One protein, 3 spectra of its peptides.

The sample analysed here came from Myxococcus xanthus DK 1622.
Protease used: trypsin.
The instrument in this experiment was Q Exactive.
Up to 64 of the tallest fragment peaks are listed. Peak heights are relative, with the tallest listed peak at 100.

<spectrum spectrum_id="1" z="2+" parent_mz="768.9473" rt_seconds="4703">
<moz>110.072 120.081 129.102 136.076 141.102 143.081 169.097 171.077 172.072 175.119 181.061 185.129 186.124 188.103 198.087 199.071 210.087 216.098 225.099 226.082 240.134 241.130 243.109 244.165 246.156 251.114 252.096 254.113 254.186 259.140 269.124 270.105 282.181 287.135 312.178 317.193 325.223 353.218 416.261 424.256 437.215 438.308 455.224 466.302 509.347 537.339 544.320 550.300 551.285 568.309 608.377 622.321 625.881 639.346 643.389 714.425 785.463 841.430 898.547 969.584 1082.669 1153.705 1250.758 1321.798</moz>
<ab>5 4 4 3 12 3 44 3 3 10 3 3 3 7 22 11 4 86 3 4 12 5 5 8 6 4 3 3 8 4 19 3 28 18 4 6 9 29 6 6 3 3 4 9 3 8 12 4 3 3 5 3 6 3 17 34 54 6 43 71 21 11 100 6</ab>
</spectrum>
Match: NTAPAIALAAVQVAAR (confidence 99%)
Labelled peaks: 1250.76: y13, 216.10: b2, 969.58: y10, 785.46: y8, 169.10: int(AP), 898.55: y9, 714.43: y7, 353.22: int(APAI), 282.18: int(PAI), 198.09: b2-H2O, 1082.67: y11, 269.12: b3-H2O, 287.14: b3, 643.39: y6, 141.10: int(AP-CO), 240.13: int(APA), 544.32: y5, 199.07: b2-NH3, 1153.71: y12, 175.12: y1, 466.30: int(PAIAL), 537.34: int(PAIALA), 188.10: a2, 317.19: y3, 625.88: y13^2, 1321.80: y14, 416.26: y4, 246.16: y2, 455.22: b5, 550.30: b6-H2O, 259.14: a3, 437.22: b5-H2O, 568.31: b6, 143.08: int(AA), 622.32: b7-NH3, 270.11: b3-NH3, 639.35: b7, 185.13: int(AI), 551.29: b6-NH3

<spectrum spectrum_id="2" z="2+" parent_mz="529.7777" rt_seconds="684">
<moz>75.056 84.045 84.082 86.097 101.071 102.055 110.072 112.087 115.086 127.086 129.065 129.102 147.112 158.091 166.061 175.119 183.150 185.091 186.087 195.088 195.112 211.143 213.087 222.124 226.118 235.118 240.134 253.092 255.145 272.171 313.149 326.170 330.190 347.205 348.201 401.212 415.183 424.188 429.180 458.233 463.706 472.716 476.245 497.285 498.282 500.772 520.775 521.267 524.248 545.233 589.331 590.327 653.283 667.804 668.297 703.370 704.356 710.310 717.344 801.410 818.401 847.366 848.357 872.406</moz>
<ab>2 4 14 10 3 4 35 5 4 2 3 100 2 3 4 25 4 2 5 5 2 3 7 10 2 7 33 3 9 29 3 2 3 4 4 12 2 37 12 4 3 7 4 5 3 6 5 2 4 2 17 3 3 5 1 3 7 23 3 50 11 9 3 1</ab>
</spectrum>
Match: EKPDLETAR (confidence 99%)
Labelled peaks: 801.41: y7, 240.13: b2-H2O, 175.12: y1, 589.33: y5, 84.08: imm(K-NH3), 401.21: y7^2, 86.10: imm(L/I), 704.36: y6, 520.78: parent-H2O^2, 112.09: imm(R-NH3), 84.05: imm(E-H2O), 347.21: y3, 476.25: y4, 102.06: a1, 458.23: y4-H2O, 158.09: y1-NH3, 521.27: parent-NH3^2, 326.17: int(PDL)

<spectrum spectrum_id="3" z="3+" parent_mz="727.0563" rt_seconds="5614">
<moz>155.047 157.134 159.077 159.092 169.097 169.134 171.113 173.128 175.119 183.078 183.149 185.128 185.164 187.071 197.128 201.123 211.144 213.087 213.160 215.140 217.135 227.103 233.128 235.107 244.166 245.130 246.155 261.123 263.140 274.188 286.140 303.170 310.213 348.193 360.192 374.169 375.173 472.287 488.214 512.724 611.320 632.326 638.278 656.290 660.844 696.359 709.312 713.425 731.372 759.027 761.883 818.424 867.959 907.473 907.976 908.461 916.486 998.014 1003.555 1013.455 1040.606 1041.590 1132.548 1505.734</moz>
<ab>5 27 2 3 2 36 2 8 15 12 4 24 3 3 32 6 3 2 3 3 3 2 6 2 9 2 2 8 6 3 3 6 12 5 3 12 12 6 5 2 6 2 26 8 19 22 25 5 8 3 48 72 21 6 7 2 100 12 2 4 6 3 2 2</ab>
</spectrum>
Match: ALYPVIMAGGSGTRFWPLSR (confidence 99%)
Labelled peaks: 818.42: y15^2, 761.88: y14^2, 169.13: int(PV-CO), 197.13: int(PV), 157.13: a2, 185.13: b2, 696.36: y13^2, 867.96: y16^2, 660.84: y12^2, 175.12: y1, 998.01: y18^2, 310.21: int(PVI), 261.12: int(YP), 173.13: int(LS-CO), 907.98: y17-NH3^2, 201.12: int(LS), 233.13: int(YP-CO), 472.29: y4, 907.47: y17-H2O^2, 348.19: b3, 183.15: int(PL-CO), 159.09: imm(W), 217.14: int(IM-CO), 185.16: int(VI-CO), 213.16: int(VI), 211.14: int(PL), 360.19: int(YPV), 245.13: int(IM), 159.08: int(GT), 1505.73: y14-NH3

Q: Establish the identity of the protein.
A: mannose-1-phosphate guanylyltransferase (MXAN_6501, Q1CY99).

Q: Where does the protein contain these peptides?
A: ALYPVIMAGGSGTRFWPLSR (2-21), NTAPAIALAAVQVAAR (86-101), EKPDLETAR (173-181).

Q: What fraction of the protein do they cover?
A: Out of 354 residues, 45; that is 13%.